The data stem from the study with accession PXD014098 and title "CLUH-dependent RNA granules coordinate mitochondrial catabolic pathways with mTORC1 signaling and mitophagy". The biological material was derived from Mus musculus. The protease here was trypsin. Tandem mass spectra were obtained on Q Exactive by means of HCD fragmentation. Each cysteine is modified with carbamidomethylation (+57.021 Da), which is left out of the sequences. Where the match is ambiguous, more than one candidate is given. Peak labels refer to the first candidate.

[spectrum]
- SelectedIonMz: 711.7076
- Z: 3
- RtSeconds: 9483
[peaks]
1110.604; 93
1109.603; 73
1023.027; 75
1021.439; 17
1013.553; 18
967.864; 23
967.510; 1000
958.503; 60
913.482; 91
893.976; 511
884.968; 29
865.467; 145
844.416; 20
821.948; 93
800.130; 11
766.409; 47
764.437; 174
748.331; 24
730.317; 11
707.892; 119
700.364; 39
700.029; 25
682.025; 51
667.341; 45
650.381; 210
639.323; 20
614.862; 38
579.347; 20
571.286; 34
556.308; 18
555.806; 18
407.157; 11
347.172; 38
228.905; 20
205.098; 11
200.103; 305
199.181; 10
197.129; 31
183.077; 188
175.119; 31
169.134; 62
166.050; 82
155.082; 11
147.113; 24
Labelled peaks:
175.119: y1 +R
579.347: y10(2+)
614.862: y11(2+) +A
650.381: y12(2+) +A
707.892: y13(2+) +D
764.437: y14(2+) +L
821.948: y15(2+) +D
865.467: y16(2+) +S
893.976: y17(2+) +G
967.510: y18(2+) +F
200.103: b2 +AQ
347.172: b3 +F
884.968: y17-H2O(2+)
958.503: y18-H2O(2+)
1023.027: y19-NH3(2+)
183.077: b2-NH3
205.098: internal FG
407.157: internal FGSD
Proposed sequence: AQFGSDLDAATQQLLSRGVR
Chance of being right: 0.99
Molecular formula: C90H149N29O31
Error: +1.7 ppm
Explained intensity: 77%
Bonds covered: 10 of 19
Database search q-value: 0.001
From protein: ATP synthase F(1) complex subunit alpha, mitochondrial (Atp5f1a, Q03265)
Residues: 447-466
Measured neutral mass: 2132.101 Da
Residues whose order the peaks leave open: A1-Q2, T11-V19